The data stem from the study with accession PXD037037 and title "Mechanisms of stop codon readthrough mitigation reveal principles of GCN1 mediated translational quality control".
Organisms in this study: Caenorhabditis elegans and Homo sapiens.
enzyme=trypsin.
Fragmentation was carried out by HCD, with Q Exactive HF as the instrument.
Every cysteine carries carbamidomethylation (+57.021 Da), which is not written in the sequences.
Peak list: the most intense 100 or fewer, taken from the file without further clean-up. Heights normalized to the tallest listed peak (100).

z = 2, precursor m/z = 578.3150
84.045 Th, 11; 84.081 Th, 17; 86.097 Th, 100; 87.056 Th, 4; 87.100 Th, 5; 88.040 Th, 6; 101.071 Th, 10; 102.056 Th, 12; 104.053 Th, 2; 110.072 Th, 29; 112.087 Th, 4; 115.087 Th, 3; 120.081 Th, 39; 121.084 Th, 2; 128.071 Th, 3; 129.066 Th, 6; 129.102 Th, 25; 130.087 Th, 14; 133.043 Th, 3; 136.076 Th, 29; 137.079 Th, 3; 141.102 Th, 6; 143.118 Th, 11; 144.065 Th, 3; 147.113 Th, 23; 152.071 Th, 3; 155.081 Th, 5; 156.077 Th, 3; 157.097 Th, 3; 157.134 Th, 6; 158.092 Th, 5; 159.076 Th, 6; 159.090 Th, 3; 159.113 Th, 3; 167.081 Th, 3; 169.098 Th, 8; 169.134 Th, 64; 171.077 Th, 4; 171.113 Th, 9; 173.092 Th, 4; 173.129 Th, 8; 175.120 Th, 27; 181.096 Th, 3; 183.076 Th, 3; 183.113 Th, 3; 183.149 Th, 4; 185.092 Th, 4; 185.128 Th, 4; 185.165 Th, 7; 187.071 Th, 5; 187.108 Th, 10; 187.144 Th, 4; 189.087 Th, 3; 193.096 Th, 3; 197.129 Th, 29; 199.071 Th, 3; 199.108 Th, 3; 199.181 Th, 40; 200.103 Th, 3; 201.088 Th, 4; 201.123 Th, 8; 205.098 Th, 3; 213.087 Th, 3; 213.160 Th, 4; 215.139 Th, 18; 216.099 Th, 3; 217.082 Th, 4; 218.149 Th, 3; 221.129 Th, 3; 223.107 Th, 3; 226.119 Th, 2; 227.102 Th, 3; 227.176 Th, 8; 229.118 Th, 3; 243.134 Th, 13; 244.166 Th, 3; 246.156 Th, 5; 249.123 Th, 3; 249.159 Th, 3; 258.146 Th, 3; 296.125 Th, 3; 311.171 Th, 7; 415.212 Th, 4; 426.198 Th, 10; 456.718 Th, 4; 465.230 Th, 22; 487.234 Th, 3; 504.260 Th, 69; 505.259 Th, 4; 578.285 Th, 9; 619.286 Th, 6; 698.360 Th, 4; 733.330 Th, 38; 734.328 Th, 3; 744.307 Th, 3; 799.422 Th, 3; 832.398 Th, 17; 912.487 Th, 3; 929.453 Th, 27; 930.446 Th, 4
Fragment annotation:
y1 175.12
y4 504.26
y5 619.29
y6 733.33
y7 832.40
y8 929.45
y8^2 465.23
b2 227.18
y1-17 158.09
y4-17 487.23
y8-17^2 456.72
a2 199.18
internal PVN 311.17
internal PVND 426.20
immonium L/I 86.10
immonium N 87.06
immonium D 88.04
immonium M 104.05
immonium R-17 112.09
immonium L/I 13C 87.10
y4 13C 505.26
y6 13C 734.33
Candidates, best first: {"LIPVNDPTMR": "very high, 99%"}
PTMs: none
Precursor error: +3.2 ppm
Explained intensity: 41%
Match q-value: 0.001
Neutral mass: 1154.615 Da
Order not shown by the fragments: P7-M9